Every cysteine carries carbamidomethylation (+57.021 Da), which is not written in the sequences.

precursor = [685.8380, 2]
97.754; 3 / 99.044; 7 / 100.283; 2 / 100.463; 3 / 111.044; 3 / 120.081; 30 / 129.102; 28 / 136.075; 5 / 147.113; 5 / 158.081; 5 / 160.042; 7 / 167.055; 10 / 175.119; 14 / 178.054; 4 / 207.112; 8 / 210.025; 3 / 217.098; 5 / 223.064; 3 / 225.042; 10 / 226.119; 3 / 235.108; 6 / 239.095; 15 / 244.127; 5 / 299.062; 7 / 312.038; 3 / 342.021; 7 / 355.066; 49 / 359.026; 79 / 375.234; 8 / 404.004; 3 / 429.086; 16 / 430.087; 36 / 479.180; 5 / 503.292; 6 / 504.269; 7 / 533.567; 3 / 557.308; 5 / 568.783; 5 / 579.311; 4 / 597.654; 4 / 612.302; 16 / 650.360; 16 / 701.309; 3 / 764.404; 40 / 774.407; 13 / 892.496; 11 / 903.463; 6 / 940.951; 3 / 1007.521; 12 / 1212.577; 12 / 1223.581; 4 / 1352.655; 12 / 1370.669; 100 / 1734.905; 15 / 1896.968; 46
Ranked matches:
1. FSEDKNFQLSR [99%]
Modified residues: none
Formula: C60H91N17O20
Theoretical neutral mass: 1369.6626 Da
Precursor error: -0.9 ppm
Backbone bonds with an ion: 9 of 10
Taxon: Flavobacterium johnsoniae
Order not fixed by the main ion series: L9-S10
Peak identities:
175.119	y(1)
375.234	y(3)
503.292	y(4)
650.360	y(5)
764.404	y(6)
892.496	y(7)
1007.521	y(8)
504.269	y(8)++
568.783	y(9)++
1223.581	y(10)
612.302	y(10)++
235.108	b(2)
479.180	b(4)
217.098	b(2)-H2O
207.112	a(2)
1370.669	p
120.081	immonium F

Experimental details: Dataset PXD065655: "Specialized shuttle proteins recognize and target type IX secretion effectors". The sample material stems from Flavobacterium johnsoniae. Sample details: strain: CJ1827 (streptomycin-resistant derivative of ATCC 17061); material: cell lysate; medium: Casitone Yeast Extract (CYE); extract: anti-GFP co-immunoprecipitation after DSSO cross-linking. The digest was prepared with trypsin. The experiment used Q Exactive Plus as its mass spectrometer. These are deconvoluted peaks, so an ion of higher charge, the precursor included, can appear at its 1+ m/z.